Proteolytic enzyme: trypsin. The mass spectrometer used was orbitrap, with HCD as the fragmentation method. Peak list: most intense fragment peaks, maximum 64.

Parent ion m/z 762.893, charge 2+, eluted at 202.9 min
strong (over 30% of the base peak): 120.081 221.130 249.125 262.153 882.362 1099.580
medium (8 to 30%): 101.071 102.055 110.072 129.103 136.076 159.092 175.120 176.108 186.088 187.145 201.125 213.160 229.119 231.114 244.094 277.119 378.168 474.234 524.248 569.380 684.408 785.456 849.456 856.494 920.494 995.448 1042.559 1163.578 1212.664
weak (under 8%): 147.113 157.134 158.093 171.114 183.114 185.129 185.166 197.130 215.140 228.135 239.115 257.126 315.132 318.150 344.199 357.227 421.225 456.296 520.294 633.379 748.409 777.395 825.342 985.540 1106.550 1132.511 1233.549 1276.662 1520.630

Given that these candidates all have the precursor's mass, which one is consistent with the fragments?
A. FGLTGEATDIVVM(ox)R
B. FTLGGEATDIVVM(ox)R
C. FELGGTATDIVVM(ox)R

FTLGGEATDIVVM(ox)R, choice B. b and y ions matched to peaks: 8 for A, 11 for B and 8 for C.

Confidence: firm
Ion assignments: 175.120 = y1; 421.225 = y3; 520.294 = y4; 633.379 = y5; 748.409 = y6; 849.456 = y7; 920.494 = y8; 1106.550 = y10; 1163.578 = y11; 1276.662 = y12; 249.125 = b2; 158.093 = y1-NH3; 357.227 = y3-CH4SO; 456.296 = y4-CH4SO; 569.380 = y5-CH4SO; 684.408 = y6-CH4SO; 785.456 = y7-CH4SO; 856.494 = y8-CH4SO; 985.540 = y9-CH4SO; 1042.559 = y10-CH4SO; 1099.580 = y11-CH4SO; 1212.664 = y12-CH4SO; 231.114 = b2-H2O; 344.199 = b3-H2O; 221.130 = a2; 228.135 = int. LGG; 244.094 = int. GGE; 315.132 = int. GGEA; 102.055 = Imm-E; 120.081 = Imm-F